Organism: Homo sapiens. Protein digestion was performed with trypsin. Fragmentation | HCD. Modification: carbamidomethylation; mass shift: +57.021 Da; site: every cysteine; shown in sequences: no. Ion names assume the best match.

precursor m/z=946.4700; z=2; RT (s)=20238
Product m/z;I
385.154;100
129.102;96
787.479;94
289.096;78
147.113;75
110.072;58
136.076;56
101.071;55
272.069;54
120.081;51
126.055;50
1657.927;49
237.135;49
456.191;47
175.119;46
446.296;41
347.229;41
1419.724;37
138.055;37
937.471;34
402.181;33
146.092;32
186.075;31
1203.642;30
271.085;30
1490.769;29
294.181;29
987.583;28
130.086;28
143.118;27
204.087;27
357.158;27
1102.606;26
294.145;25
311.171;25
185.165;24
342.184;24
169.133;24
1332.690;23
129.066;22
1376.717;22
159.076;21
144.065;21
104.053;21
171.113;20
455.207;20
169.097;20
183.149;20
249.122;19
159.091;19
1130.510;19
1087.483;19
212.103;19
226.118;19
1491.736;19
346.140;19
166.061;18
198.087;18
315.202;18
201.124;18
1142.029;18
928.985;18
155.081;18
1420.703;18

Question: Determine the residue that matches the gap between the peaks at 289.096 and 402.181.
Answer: The gap amounts to 113.085; the matching residue is leucine or isoleucine (L/I) at residue mass 113.084.

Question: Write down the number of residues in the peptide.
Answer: Peptide length = 17 residues.

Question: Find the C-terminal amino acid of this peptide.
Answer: Lysine (K).

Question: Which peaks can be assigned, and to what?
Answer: a1 = 101.071, imm(M) = 104.053, y1-H2O = 129.102, y1-NH3 = 130.086, y1 = 147.113, internal AS = 159.076, internal SL = 201.124, b2-H2O = 271.085, b2-NH3 = 272.069, b2 = 289.096, internal LPM = 342.184, y3 = 347.229, b3-NH3 = 385.154, b3 = 402.181, y4 = 446.296, b4-H2O = 455.207, b4-NH3 = 456.191, y7 = 787.479, precursor-H2O^2+ = 937.471, y9 = 987.583, b10-H2O = 1087.483, y10 = 1102.606, y11 = 1203.642, y12 = 1332.690, y13 = 1419.724, y14 = 1490.769

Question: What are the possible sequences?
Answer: QCIASETDSLPMIVSIK (90%)